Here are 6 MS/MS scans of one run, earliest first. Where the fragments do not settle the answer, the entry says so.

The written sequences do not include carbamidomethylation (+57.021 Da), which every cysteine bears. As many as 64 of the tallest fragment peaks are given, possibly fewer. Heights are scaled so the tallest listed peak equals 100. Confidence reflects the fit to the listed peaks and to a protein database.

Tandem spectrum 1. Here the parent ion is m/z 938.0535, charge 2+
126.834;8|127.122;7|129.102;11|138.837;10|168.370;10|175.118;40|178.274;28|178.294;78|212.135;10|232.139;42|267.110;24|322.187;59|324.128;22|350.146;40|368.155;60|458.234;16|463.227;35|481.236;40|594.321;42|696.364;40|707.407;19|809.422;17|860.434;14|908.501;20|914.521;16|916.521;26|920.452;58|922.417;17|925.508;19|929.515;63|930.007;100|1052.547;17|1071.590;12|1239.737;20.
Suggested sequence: LFYLGIRQVSKPLANR (prob. 0.55)
Fragment matches: 175.118 = y1 | 594.321 = b5 | 707.407 = b6

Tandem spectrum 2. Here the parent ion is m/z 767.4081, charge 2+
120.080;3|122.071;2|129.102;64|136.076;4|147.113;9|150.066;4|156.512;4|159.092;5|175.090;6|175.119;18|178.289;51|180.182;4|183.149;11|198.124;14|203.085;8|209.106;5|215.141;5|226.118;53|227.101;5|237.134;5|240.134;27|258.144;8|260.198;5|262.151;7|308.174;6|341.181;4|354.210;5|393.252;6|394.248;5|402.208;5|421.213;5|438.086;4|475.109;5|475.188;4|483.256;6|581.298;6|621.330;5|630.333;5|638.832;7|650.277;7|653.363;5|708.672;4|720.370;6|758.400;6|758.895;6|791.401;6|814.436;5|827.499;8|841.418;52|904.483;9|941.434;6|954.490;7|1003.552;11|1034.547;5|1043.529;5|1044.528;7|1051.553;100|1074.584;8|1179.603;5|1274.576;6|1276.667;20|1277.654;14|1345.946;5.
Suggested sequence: EKPQPIPYVYGSR (prob. 0.98)
Error: +1.9 ppm
Cleavages seen: 8 of 12
Fragment matches: 136.076 = Imm-Y | 175.119 = y1 | 198.124 = internal PQ-CO | 226.118 = internal PQ | 240.134 = b2-H2O | 258.144 = b2 | 262.151 = y2 | 421.213 = y7²⁺ | 483.256 = b4 | 581.298 = y5 | 638.832 = y11²⁺ | 758.400 = precursor-H2O²⁺ | 758.895 = precursor-NH3²⁺ | 841.418 = y7 | 954.490 = y8 | 1051.553 = y9 | 1179.603 = y10 | 1276.667 = y11

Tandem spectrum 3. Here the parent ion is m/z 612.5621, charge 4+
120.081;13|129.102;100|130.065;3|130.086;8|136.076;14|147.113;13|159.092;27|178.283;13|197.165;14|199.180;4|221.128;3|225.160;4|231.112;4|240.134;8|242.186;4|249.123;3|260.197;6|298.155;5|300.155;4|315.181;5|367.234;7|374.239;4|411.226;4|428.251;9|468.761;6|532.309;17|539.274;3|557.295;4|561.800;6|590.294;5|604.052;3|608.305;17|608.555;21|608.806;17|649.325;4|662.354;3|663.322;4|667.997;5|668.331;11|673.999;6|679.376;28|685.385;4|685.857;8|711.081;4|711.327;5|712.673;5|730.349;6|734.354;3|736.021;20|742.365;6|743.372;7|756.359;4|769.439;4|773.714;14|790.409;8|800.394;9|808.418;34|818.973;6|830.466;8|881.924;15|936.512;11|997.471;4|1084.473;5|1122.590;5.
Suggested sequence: unidentified

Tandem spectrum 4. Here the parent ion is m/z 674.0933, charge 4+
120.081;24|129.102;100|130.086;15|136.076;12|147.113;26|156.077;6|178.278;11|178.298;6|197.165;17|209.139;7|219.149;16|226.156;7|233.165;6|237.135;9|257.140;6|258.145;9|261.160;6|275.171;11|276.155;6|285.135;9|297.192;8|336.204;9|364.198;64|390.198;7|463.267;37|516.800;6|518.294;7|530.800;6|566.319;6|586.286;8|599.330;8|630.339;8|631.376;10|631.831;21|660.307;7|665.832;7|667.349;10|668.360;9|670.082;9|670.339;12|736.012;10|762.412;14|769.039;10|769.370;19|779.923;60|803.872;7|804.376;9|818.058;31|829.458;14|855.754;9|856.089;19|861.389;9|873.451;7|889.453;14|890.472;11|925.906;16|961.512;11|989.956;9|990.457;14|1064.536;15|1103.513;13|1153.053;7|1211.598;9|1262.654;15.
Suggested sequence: no peptide assigned

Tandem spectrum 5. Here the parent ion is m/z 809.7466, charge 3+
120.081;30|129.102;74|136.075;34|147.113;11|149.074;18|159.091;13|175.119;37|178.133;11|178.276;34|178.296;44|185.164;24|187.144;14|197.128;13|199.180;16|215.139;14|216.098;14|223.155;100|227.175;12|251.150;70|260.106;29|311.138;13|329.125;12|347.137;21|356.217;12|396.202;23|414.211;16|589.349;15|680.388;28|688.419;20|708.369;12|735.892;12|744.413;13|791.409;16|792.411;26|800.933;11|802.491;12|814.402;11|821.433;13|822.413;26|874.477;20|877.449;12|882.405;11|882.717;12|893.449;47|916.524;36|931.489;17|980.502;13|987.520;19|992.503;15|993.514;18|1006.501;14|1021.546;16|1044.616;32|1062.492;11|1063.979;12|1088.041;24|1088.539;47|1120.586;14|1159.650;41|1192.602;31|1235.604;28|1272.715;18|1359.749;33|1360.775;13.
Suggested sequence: unidentified

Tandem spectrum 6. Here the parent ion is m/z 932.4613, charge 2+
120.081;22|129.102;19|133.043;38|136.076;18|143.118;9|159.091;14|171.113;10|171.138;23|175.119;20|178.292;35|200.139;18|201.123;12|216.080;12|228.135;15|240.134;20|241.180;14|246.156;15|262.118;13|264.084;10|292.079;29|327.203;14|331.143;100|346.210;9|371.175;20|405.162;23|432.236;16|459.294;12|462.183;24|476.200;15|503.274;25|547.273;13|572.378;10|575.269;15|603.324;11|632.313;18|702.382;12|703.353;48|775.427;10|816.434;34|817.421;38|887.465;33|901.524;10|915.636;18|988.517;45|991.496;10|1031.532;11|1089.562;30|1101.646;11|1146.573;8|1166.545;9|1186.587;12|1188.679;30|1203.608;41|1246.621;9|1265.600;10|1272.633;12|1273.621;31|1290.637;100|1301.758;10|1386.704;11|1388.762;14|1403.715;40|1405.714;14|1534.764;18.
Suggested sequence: unknown
Several fragments fit a peptide of similar m/z: AVCMLSNTTAIAEAWAR (2+), giving 171.113 = b2 | 175.119 = y1 | 246.156 = y2 | 331.143 = b3 | 432.236 = y3 | 462.183 = b4 | 503.274 = y4 | 575.269 = b5 | 632.313 = y5 | 703.353 = y6 | 816.434 = y7 | 988.517 = y9 | 1089.562 = y10 | 1203.608 = y11 | 1290.637 = y12 | 1534.764 = y14

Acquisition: The sample under study is from Mus musculus. Recorded for this sample: material: chromatoid body from testis; genotype: Smg6 germ-cell conditional knockout (Ngn3-Cre); extract: DDX4 immunoprecipitation (chromatoid body isolation). Peptides were generated by digestion with trypsin. These are HCD spectra acquired on LTQ Orbitrap Elite.